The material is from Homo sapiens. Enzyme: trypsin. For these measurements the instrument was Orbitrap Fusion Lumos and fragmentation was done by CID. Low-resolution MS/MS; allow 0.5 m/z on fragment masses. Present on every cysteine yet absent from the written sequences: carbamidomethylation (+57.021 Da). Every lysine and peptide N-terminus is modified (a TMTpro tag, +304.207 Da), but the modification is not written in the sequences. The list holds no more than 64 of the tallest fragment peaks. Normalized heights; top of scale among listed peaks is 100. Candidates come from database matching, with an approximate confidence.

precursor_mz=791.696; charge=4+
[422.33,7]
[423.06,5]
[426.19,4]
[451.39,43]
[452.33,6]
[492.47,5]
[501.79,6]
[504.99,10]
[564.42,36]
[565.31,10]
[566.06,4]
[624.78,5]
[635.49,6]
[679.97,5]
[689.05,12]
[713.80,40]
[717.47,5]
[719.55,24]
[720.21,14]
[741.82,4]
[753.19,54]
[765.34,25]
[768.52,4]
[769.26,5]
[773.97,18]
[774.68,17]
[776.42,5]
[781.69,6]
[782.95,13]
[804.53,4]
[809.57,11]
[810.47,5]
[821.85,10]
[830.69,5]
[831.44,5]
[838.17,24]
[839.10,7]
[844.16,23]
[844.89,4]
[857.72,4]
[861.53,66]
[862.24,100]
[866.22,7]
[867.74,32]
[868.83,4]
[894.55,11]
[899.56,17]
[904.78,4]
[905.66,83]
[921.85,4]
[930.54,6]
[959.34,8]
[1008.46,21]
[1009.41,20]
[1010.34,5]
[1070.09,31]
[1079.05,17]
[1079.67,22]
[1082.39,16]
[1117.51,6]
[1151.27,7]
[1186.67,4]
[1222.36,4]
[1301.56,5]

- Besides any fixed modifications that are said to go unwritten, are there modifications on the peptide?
  Nope.

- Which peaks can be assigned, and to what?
  451.39  y1 +K
564.42  y2 +L
635.49  y3 +A
689.05  y10++
773.97  y12++ +GL
830.69  y13++ +L
866.22  y14++ +A
1079.05  y18++
804.53  b5
861.53  b6 +G
504.99  b7++ +F
753.19  b12++
809.57  b13++ +L
838.17  b14++ +G
894.55  b15++ +L
959.34  b16++ +E
1082.39  b18++ +VF
719.55  y4-NH3 or y18+++
1008.46  b7 or b17++
452.33  y1 13C
565.31  y2 13C

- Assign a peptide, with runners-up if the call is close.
  GVEITGFPEAQALGLEVFHAGTALK
Assignment confidence: confident, 99%
Could also be: -

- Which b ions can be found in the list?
  b5, b6, b7, b12, b13, b14, b15, b16 and b18.